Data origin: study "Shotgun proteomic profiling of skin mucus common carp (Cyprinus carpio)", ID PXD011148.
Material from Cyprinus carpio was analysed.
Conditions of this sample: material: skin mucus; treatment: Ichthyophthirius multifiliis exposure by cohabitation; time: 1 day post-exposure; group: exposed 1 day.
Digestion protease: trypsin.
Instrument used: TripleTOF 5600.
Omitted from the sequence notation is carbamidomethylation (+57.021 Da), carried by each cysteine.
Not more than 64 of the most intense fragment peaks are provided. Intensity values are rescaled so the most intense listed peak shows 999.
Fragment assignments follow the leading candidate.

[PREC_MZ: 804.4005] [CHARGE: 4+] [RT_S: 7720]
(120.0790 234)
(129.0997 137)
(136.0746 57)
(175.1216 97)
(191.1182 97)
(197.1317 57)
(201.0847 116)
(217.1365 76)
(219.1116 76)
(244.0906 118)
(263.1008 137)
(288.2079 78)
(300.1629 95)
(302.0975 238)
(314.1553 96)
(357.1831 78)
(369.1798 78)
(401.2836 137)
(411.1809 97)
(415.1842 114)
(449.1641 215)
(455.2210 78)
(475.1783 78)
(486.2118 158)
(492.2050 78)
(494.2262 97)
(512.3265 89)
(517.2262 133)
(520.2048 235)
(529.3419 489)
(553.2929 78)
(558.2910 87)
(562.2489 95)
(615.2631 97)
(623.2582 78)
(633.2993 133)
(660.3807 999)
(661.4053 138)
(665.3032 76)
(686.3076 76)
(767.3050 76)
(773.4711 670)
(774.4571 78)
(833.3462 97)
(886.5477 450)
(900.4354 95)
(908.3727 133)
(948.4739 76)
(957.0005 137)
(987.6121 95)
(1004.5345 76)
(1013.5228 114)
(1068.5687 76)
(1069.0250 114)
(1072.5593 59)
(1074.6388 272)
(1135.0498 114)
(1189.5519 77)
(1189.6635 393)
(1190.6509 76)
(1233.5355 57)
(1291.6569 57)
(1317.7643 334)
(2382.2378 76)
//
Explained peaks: 175.1216 is y1, 288.2079 is y2, 401.2836 is y3, 529.3419 is y4, 660.3807 is y5, 773.4711 is y6, 886.5477 is y7, 987.6121 is y8, 1074.6388 is y9, 1189.6635 is y10, 1317.7643 is y11, 957.0005 is y16^2+, 1013.5228 is y17^2+, 2382.2378 is y20, 1291.6569 is y22^2+, 219.1116 is b2, 449.1641 is b4, 520.2048 is b5, 633.2993 is b6, 1189.5519 is b11, 512.3265 is y4-17, 948.4739 is y16-17^2+, 1004.5345 is y17-18^2+, 1068.5687 is y18-18^2+, 1069.0250 is y18-17^2+, 686.3076 is b7-18, 191.1182 is a2, 263.1008 is internal FD, 302.0975 is internal DDA, 415.1842 is internal DDAI, 494.2262 is internal DSYK, 120.0790 is imm F, 136.0746 is imm Y
Candidate peptides:
#1 AFDDAIAELDQLTEDSYKDSTLIMQLLR (prob. 99%)
Chemical formula: C140H224N34O50S | Monoisotopic mass: 3213.5751 Da | Error: -0.7 ppm | Explained intensity: 69% | Backbone bonds with an ion: 18 of 27 | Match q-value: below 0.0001 | Order taken from the database: A1-F2, A7-E8, L9-Q11, T13-Y17